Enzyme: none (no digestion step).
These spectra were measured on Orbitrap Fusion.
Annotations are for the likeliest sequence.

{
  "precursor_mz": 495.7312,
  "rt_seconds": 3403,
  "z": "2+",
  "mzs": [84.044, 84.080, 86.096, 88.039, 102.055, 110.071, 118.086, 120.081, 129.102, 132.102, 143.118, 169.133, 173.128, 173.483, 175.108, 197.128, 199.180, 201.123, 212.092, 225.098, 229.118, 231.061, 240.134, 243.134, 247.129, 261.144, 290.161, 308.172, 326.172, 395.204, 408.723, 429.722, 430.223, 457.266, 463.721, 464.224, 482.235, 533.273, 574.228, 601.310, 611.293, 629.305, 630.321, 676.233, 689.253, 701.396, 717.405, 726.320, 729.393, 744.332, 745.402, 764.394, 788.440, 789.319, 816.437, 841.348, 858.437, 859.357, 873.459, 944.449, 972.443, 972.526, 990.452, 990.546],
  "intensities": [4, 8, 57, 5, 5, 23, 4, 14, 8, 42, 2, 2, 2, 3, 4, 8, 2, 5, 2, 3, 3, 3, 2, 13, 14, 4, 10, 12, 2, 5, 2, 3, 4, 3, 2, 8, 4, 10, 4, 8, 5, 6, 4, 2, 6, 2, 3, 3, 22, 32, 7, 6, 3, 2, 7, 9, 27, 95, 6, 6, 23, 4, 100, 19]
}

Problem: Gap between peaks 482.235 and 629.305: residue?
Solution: Observed 147.070, residue mass 147.068, matched to phenylalanine (F).

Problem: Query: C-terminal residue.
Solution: L/I, that is, leucine or isoleucine.

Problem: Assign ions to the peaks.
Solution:
990.45 → p
859.36 → b8
86.10 → L/I immonium
132.10 → y1
744.33 → b7
110.07 → H immonium
247.13 → y2
120.08 → F immonium
308.17 → b3
290.16 → b3-H2O
841.35 → b8-H2O
601.31 → a6
464.22 → b5-H2O
629.31 → b6
88.04 → D immonium
611.29 → b6-H2O
395.20 → b4
482.24 → b5
225.10 → internal HS
229.12 → y2-H2O
726.32 → b7-H2O
231.06 → internal DD
143.12 → a2

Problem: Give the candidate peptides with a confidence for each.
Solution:
* GLHSSFDDL (0.99)

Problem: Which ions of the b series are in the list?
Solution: b3, b4, b5, b6, b7 and b8.

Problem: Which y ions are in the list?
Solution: y1 and y2.

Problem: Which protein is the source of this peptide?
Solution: Microcephalin (MCPH1, Q8NEM0), residues 230 to 238.